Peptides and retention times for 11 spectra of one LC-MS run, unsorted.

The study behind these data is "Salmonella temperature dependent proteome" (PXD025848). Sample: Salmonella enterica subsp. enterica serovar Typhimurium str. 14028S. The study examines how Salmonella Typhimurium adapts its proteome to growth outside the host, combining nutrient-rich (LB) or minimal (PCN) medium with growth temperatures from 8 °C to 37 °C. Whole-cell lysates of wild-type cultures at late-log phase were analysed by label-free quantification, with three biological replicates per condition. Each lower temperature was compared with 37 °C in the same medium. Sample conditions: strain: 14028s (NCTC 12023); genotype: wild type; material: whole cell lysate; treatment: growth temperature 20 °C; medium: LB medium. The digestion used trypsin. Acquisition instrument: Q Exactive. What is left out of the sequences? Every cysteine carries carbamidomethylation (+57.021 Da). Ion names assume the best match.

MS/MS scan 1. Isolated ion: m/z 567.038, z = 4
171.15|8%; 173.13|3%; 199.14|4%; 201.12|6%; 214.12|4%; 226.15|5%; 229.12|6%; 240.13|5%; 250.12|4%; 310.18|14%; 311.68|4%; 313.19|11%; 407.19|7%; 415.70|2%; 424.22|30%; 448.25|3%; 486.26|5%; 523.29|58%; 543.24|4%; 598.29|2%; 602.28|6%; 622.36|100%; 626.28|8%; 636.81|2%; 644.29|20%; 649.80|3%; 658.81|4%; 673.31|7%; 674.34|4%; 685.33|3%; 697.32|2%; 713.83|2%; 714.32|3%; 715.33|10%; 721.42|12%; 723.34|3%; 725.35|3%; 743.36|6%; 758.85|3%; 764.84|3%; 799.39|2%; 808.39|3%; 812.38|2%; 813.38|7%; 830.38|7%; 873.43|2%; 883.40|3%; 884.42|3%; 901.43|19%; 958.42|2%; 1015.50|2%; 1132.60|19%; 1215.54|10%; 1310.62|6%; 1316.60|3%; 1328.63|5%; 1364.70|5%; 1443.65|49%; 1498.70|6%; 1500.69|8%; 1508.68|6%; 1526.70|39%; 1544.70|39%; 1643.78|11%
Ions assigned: 171.15 is internal VV-CO, 199.14 is internal VV, 201.12 is a2+, 214.12 is internal VN, 226.15 is internal PK, 229.12 is b2+, 310.18 is y2+, 311.68 is y5++, 313.19 is internal VVN, 407.19 is y3-NH3+, 415.70 is b8++, 424.22 is y3+, 486.26 is b4+, 523.29 is y4+, 543.24 is internal PKDSD, 622.36 is y5+, 644.29 is internal PKDSDT, 674.34 is y12-NH3++, 721.42 is y6+, 812.38 is b8-H2O+, 813.38 is b16-H2O++, 830.38 is b8+, 873.43 is a9+, 901.43 is b9+, 1310.62 is b13-H2O+, 1328.63 is b13+, 1364.70 is y12+, 1443.65 is b14+, 1526.70 is b15-H2O+, 1544.70 is b15+, 1643.78 is b16+
Assignment: VEKEGTGEAPKDSDTVVVNYK
P(correct): 99%
Recorded at 47.6 min

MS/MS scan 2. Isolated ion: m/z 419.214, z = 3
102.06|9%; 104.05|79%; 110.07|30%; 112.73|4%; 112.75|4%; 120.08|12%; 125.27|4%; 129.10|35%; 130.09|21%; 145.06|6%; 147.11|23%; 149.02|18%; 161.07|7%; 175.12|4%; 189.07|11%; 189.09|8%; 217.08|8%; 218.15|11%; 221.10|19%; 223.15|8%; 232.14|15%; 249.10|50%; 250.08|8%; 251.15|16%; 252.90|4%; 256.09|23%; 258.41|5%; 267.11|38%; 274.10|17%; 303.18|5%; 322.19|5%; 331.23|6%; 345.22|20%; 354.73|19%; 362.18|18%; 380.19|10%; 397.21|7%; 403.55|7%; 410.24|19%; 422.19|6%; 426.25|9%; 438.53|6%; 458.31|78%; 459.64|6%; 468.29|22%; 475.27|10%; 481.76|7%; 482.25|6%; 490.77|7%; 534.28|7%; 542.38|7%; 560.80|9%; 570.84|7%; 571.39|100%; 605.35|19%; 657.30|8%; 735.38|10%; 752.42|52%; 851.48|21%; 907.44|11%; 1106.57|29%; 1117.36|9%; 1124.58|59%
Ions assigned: 102.06 is imm(E), 104.05 is imm(M), 110.07 is imm(H), 120.08 is imm(F), 129.10 is y1-H2O+, 130.09 is y1-NH3+, 145.06 is internal GS, 147.11 is y1+, 161.07 is a2+, 189.07 is b2+, 189.09 is internal SE-CO, 217.08 is internal SE, 218.15 is y2+, 223.15 is internal HL-CO, 251.15 is internal HL, 256.09 is internal GSE-H2O, 274.10 is internal GSE, 303.18 is y5++, 322.19 is internal HLA, 331.23 is y3+, 426.25 is y7++, 468.29 is y4+, 481.76 is y8-H2O++, 482.25 is y8-NH3++, 490.77 is y8++, 534.28 is y9++, 605.35 is y5+, 735.38 is y6-NH3+, 752.42 is y6+, 851.48 is y7+, 1106.57 is y10-H2O+, 1124.58 is y10+
Assignment: MGSEVFHHLAK
P(correct): 99%
Likely co-fragmented peptide: EHILLGR/2 at m/z 419.25, with 175.12 is y1+, 232.14 is y2+, 267.11 is b2+, 345.22 is y3+, 380.19 is b3+, 458.31 is y4+, 571.39 is y5+
Recorded at 46.8 min

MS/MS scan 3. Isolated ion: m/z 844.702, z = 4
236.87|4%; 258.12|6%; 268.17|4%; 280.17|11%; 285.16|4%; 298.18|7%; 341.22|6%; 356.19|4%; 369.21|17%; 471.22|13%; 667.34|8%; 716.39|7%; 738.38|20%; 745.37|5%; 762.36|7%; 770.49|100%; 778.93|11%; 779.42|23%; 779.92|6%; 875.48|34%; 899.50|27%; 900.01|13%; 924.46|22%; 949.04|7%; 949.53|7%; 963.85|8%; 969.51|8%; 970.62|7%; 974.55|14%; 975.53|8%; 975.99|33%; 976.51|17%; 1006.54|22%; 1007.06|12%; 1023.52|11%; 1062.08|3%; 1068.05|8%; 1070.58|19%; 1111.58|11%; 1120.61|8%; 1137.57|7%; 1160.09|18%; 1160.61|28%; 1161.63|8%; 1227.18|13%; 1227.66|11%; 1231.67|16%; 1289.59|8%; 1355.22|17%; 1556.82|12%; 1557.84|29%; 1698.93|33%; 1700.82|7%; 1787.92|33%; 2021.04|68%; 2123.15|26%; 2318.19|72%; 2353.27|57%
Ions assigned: 258.12 is internal AW, 268.17 is internal PVA, 280.17 is internal TVP-H2O, 285.16 is b3+, 298.18 is internal TVP, 356.19 is b4+, 471.22 is b5+, 667.34 is b7+, 738.38 is b8+, 770.49 is y7+, 899.50 is y16++, 924.46 is b9+, 949.04 is y17++, 970.62 is y9+, 1006.54 is y18++, 1023.52 is b10+, 1062.08 is y19-NH3++, 1070.58 is y19++, 1111.58 is y20-NH3++, 1137.57 is b11+, 1355.22 is y24++, 1698.93 is y15+, 2123.15 is y19-NH3+, 2353.27 is y21+
Assignment: VGQADPVAWVNVQDVVGQNDKWTVPLTVRGK
P(correct): 99%
Recorded at 112.9 min

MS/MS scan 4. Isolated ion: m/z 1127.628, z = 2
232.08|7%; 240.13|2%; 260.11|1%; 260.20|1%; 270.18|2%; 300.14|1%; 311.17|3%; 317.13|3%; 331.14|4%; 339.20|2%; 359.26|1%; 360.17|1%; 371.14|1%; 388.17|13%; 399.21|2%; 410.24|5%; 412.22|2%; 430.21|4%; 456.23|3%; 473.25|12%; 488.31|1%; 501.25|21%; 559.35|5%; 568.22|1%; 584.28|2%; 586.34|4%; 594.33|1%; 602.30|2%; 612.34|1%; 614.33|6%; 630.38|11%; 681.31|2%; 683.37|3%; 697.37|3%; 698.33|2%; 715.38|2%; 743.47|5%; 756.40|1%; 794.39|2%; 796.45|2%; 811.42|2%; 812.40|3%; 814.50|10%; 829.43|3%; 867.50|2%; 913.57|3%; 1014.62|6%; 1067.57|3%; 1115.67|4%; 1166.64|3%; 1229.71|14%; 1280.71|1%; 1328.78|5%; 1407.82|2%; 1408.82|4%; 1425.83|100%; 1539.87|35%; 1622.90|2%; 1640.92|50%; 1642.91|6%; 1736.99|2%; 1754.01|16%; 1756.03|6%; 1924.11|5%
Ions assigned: 232.08 is b2+, 260.11 is internal CV, 260.20 is y2+, 270.18 is internal VGI, 311.17 is internal NPV, 317.13 is internal CVG, 331.14 is b3+, 359.26 is y3+, 360.17 is a4+, 388.17 is b4+, 412.22 is internal TNPV, 430.21 is internal CVGI, 473.25 is a5+, 488.31 is y4+, 501.25 is b5+, 559.35 is y5+, 586.34 is a6+, 612.34 is internal PVNTTV, 614.33 is b6+, 630.38 is y6+, 697.37 is b7-H2O+, 715.38 is b7+, 743.47 is y7+, 811.42 is b8-H2O+, 812.40 is b8-NH3+, 814.50 is y8+, 829.43 is b8+, 913.57 is y9+, 1014.62 is y10+, 1115.67 is y11+, 1229.71 is y12+, 1328.78 is y13+, 1407.82 is y14-H2O+, 1408.82 is y14-NH3+, 1425.83 is y14+, 1539.87 is y15+, 1622.90 is y16-H2O+, 1640.92 is y16+, 1736.99 is y17-NH3+, 1754.01 is y17+, 1924.11 is y19+
Assignment: ACVGIITNPVNTTVAIAAEVLK
P(correct): 99%
Recorded at 134.2 min

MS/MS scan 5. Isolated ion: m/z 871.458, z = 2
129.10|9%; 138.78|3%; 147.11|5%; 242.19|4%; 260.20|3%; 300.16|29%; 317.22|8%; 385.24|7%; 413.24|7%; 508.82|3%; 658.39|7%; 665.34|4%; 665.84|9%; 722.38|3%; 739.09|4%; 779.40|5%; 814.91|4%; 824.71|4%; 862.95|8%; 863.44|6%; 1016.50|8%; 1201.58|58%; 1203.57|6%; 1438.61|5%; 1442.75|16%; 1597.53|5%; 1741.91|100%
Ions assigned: 129.10 is y1-H2O+, 147.11 is y1+, 242.19 is y2-H2O+, 260.20 is y2+, 300.16 is b3+, 317.22 is y3+, 385.24 is a4+, 413.24 is b4+, 658.39 is y6+, 665.34 is y12++, 779.40 is y14++, 814.91 is y15++, 1016.50 is y9+, 1201.58 is y11+, 1442.75 is y13+, 1741.91 is parent+
Assignment: IADLKGQNEDQNVGIK
P(correct): 99%
Recorded at 52.5 min

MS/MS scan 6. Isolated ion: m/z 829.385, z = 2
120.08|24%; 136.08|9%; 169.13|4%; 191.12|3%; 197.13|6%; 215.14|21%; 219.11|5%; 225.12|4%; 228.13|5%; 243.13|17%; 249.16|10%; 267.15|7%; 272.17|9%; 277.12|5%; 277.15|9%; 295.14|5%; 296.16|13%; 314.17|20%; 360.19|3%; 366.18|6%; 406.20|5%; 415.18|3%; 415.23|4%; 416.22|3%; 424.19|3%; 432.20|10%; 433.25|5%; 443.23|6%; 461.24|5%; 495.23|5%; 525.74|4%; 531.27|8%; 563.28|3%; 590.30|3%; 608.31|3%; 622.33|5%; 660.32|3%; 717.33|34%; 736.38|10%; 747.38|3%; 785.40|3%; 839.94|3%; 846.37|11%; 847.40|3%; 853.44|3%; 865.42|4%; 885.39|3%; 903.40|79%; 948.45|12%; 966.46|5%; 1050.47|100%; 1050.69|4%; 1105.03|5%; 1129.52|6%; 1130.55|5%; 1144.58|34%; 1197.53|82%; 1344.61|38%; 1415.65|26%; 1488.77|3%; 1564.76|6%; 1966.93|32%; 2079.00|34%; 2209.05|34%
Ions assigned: 120.08 is imm(F), 191.12 is internal AF-CO, 215.14 is a2+, 219.11 is internal AF, 225.12 is b2-H2O+, 243.13 is b2+, 267.15 is internal FF-CO, 272.17 is y2+, 295.14 is internal FF, 296.16 is b3-H2O+, 314.17 is b3+, 366.18 is internal AFF, 415.18 is y3-NH3+, 432.20 is y3+, 433.25 is a4+, 443.23 is b4-H2O+, 461.24 is b4+, 525.74 is y9++, 531.27 is y4+, 590.30 is b5-H2O+, 608.31 is b5+, 660.32 is y5+, 717.33 is y6+, 846.37 is y7+, 885.39 is y8-H2O+, 903.40 is y8+, 1050.47 is y9+, 1197.53 is y10+, 1344.61 is y11+, 1415.65 is y12+
Assignment: EIAFFFGEGEVCPR
P(correct): 99%
Likely co-fragmented peptide: LYELCEIAREELTEGGYNIGR/3 at m/z 829.07, with 277.15 is b2+, 406.20 is b3+, 622.33 is y5+, 736.38 is y7+, 865.42 is y8+, 966.46 is y9+, 1564.76 is y14+, 1966.93 is y17+, 2209.05 is y19+
Recorded at 113.8 min

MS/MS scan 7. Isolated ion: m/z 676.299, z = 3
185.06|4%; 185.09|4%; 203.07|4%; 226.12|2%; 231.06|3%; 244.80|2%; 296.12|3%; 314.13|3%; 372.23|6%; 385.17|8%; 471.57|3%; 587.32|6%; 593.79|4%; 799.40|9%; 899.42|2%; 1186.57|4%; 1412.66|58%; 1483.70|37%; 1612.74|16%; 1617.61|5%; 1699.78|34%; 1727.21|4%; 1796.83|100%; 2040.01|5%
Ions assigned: 185.09 is internal PS, 203.07 is a2+, 226.12 is internal QP, 231.06 is b2+, 296.12 is internal PSE-H2O, 314.13 is internal PSE, 372.23 is y3+, 385.17 is internal PSEA, 587.32 is y5+, 593.79 is y11++, 799.40 is y7+, 1186.57 is y11+, 1412.66 is y13+, 1483.70 is y14+, 1612.74 is y15+, 1699.78 is y16+, 1796.83 is y17+
Assignment: DDPSEAPESGDKPDSQPQK
P(correct): 99%
Recorded at 33.4 min

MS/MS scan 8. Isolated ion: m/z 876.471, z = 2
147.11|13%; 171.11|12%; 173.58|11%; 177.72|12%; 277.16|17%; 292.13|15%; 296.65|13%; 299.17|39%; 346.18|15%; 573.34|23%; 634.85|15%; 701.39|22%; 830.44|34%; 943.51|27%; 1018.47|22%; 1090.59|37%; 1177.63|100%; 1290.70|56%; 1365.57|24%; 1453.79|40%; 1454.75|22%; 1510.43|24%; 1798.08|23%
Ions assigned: 147.11 is y1+, 171.11 is b2+, 277.16 is internal YL, 292.13 is internal QY, 299.17 is b3+, 573.34 is y5+, 701.39 is y6+, 830.44 is y7+, 943.51 is y8+, 1090.59 is y9+, 1177.63 is y10+, 1290.70 is y11+, 1453.79 is y12+
Assignment: VAQYLSFLEQNQIAK
P(correct): 99%
Recorded at 107.0 min

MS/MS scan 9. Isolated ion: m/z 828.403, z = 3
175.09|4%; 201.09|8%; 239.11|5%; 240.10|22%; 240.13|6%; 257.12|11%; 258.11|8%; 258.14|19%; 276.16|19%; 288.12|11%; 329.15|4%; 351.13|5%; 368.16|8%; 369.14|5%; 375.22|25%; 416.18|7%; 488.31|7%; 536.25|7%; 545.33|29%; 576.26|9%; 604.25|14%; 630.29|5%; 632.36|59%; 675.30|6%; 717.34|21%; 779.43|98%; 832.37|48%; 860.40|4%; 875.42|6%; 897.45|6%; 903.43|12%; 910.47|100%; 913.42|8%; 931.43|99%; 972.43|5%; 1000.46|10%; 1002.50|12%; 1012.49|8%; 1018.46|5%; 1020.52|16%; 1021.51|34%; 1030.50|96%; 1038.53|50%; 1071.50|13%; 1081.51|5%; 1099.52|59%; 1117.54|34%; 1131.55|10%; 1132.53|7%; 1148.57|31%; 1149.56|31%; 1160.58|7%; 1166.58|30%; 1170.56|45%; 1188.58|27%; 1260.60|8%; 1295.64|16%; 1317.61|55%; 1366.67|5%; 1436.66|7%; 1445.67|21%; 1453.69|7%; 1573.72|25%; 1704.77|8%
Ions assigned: 175.09 is a2+, 201.09 is internal AE, 240.10 is internal EQ-H2O, 257.12 is internal QQ, 258.11 is internal EQ, 258.14 is y2-H2O+, 276.16 is y2+, 288.12 is internal SAE, 329.15 is internal AEQ, 375.22 is y3+, 416.18 is internal SAEQ, 488.31 is y4+, 545.33 is y5+, 576.26 is a5+, 604.25 is b5+, 632.36 is y6+, 717.34 is b6+, 779.43 is y7+, 832.37 is b7+, 875.42 is y16-NH3++, 903.43 is a8+, 910.47 is y8+, 913.42 is b8-H2O+, 931.43 is b8+, 1012.49 is b9-H2O+, 1020.52 is y9-H2O+, 1021.51 is y9-NH3+, 1030.50 is b9+, 1038.53 is y9+, 1099.52 is b10-H2O+, 1117.54 is b10+, 1148.57 is y10-H2O+, 1149.56 is y10-NH3+, 1160.58 is a11+, 1166.58 is y10+, 1170.56 is b11-H2O+, 1188.58 is b11+, 1295.64 is y11+, 1317.61 is b12+, 1366.67 is y12+, 1436.66 is y13-NH3+, 1445.67 is b13+, 1453.69 is y13+, 1573.72 is b14+, 1704.77 is b15+
Assignment: AMTYHLDVVSAEQQMFSGLVEK
P(correct): 99%
Recorded at 116.4 min

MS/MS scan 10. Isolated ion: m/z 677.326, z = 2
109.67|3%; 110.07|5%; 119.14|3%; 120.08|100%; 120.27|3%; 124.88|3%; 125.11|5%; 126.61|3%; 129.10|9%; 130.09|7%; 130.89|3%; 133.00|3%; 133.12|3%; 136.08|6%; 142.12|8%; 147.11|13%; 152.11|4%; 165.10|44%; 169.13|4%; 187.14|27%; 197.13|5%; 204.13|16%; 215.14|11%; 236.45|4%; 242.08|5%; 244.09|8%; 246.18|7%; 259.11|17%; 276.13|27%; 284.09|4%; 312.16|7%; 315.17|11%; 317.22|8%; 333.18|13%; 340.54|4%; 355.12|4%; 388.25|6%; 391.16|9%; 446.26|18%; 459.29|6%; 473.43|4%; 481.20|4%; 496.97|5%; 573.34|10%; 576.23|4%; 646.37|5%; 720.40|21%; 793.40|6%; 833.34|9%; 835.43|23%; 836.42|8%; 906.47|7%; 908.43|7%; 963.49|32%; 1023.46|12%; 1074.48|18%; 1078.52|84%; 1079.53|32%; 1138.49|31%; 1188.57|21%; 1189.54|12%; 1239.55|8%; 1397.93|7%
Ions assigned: 120.08 is imm(F), 129.10 is y1-H2O+, 130.09 is y1-NH3+, 147.11 is y1+, 244.09 is internal QD, 246.18 is y2+, 259.11 is b2-NH3+, 276.13 is b2+, 317.22 is y3+, 388.25 is y4+, 391.16 is b3+, 459.29 is y5+, 573.34 is y6+, 720.40 is y7+, 835.43 is y8+, 906.47 is y9+, 963.49 is y10+, 1078.52 is y11+, 1188.57 is y12-H2O+
Assignment: FQDGADFNAAAVK
P(correct): 99%
Likely co-fragmented peptide: LTDDDM[+15.9949]TVIEGK/2 at m/z 676.82, with 204.13 is y2+, 215.14 is b2+, 333.18 is y3+, 446.26 is y4+, 1023.46 is y9+, 1138.49 is y10+
Recorded at 74.7 min

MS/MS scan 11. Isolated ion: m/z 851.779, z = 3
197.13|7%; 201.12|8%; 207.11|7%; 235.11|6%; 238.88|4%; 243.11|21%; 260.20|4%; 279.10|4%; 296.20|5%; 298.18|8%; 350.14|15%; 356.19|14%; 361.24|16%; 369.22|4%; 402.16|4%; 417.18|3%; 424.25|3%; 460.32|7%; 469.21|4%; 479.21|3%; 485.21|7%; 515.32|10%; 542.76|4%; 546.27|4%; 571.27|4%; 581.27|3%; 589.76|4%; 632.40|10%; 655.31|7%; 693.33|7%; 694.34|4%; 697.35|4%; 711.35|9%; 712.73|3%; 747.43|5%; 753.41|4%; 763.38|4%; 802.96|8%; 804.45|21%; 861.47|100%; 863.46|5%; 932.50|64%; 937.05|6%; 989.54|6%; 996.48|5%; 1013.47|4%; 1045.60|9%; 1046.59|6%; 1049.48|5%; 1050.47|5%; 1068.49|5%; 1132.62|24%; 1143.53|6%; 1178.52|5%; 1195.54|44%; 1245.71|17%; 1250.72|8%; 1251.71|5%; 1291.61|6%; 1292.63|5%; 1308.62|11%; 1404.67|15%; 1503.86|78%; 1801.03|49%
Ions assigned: 201.12 is internal LS, 207.11 is a2+, 235.11 is b2+, 243.11 is internal NQ, 260.20 is y2+, 279.10 is internal YD, 350.14 is b3+, 356.19 is internal LNQ, 361.24 is y3+, 460.32 is y4+, 485.21 is internal NQNQ, 632.40 is y6+, 693.33 is b6-H2O+, 747.43 is y7+, 804.45 is y8+, 861.47 is y9+, 932.50 is y10+, 1045.60 is y11+, 1049.48 is b9-H2O+, 1050.47 is b9-NH3+, 1132.62 is y12+, 1178.52 is b10-NH3+, 1195.54 is b10+, 1245.71 is y13+, 1291.61 is b11-NH3+, 1308.62 is b11+, 1404.67 is b12-NH3+
Assignment: AYDFTLNQNQLLSLAGGDTAVTIK
P(correct): 99%
Recorded at 122.2 min